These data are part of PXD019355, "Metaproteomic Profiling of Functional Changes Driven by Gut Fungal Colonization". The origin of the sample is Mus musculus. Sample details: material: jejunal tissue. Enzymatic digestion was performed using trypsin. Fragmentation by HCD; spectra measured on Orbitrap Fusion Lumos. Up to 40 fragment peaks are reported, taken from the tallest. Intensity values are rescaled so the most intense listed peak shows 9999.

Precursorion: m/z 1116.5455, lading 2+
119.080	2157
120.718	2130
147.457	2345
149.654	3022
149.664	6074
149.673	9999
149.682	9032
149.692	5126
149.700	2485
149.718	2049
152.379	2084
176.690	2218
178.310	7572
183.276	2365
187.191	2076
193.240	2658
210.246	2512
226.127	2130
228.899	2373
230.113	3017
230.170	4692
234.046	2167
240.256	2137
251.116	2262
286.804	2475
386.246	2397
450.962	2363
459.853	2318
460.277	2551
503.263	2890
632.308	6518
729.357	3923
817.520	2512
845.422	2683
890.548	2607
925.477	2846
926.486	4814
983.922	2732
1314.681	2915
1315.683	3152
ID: [TMT6plex]-GSEEPPVFLEIHYMGSPN
Match confidence: 75%
Other possibilities: none found
Neutral mass: 2231.076 Da
Matched peaks: 230.113: y2+ | 503.263: b3+ | 632.308: b4+ | 729.357: b5+ | 925.477: b7+ | 1314.681: b10+ | 230.170: cleaved tag | 1315.683: b10+ isotope